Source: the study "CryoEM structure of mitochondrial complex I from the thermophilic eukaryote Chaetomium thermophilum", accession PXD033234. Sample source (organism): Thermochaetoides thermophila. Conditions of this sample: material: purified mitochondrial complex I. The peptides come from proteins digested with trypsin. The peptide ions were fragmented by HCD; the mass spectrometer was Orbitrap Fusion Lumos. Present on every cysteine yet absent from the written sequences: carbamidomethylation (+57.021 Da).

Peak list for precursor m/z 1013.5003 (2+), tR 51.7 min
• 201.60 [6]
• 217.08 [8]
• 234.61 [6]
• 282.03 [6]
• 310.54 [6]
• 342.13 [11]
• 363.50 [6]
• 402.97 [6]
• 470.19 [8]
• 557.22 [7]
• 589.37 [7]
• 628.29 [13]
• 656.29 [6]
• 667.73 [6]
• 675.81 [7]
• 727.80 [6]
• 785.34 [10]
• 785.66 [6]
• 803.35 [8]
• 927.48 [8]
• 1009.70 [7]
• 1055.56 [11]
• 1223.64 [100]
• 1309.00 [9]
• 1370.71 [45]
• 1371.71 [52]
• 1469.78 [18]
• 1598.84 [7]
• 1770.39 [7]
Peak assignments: 1223.64 -> y11, 1371.71 -> y12 isotope, 1370.71 -> y12, 1469.78 -> y13, 628.29 -> a6, 1055.56 -> y9, 342.13 -> int(PN[Deamidated]E), 785.34 -> b7-H2O, 217.08 -> int(ES), 927.48 -> y7, 470.19 -> int(PN[Deamidated]EQ), 803.35 -> b7, 557.22 -> b5, 656.29 -> b6
Matches:
1. SPN[Deamidated]EQVFPAGAFYESILR	moderate
2. SPNEQ[Deamidated]VFPAGAFYESILR	very low
Protein: Oxidoreductase-like domain-containing protein (CTHT_0044890, G0S982)